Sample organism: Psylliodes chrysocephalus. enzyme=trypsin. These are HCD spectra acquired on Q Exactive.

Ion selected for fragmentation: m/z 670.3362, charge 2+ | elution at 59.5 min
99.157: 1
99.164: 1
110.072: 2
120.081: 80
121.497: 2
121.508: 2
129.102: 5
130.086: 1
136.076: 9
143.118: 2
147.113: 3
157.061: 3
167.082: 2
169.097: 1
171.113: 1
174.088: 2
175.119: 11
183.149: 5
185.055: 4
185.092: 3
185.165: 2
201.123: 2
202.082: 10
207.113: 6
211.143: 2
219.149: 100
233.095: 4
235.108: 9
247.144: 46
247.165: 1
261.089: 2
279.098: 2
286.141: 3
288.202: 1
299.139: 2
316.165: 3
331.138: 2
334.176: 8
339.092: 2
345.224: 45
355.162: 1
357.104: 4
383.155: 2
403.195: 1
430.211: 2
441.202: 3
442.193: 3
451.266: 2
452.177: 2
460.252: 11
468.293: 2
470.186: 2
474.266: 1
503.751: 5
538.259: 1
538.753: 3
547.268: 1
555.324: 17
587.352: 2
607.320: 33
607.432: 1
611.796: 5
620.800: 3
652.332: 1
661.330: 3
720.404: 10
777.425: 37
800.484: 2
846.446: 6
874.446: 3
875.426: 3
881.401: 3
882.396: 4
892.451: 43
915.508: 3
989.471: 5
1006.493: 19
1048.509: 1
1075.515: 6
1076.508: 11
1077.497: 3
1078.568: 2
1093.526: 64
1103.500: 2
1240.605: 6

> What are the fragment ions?
a2+ (219.15) | immonium F (120.08) | y10+ (1093.53) | b2+ (247.14) | y3+ (345.22) | y8+ (892.45) | y7+ (777.43) | y5+ (607.32) | y9+ (1006.49) | y1+ (175.12) | y4+ (460.25) | y10-NH3+ (1076.51) | y6+ (720.40) | internal SN (202.08) | internal FS (235.11) | b3+ (334.18) | internal FS-CO (207.11) | y10-H2O+ (1075.52) | y11+ (1240.61) | y9-NH3+ (989.47) | y9++ (503.75) | y11-H2O++ (611.80) | b3-H2O+ (316.17) | y8-H2O+ (874.45) | internal N[Deamidated]GI (286.14) | y10-NH3++ (538.75) | y8-NH3+ (875.43) | precursor-H2O++ (661.33) | y11++ (620.80) | internal GI-CO (143.12) | b4-H2O+ (430.21) | internal SN-CO (174.09) | internal GI (171.11) | y10-H2O++ (538.26) | y2+ (288.20) | y10++ (547.27)

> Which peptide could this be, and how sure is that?
VFSNN[Deamidated]GIFDGLR
Confidence: 0.99

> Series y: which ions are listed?
y1, y2, y3, y4, y5, y6, y7, y8, y9, y10 and y11.

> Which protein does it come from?
Vitellogenin (PSYICH_LOCUS4159, A0A9P0GA57), residues 1123 to 1134.

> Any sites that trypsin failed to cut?
No site was missed.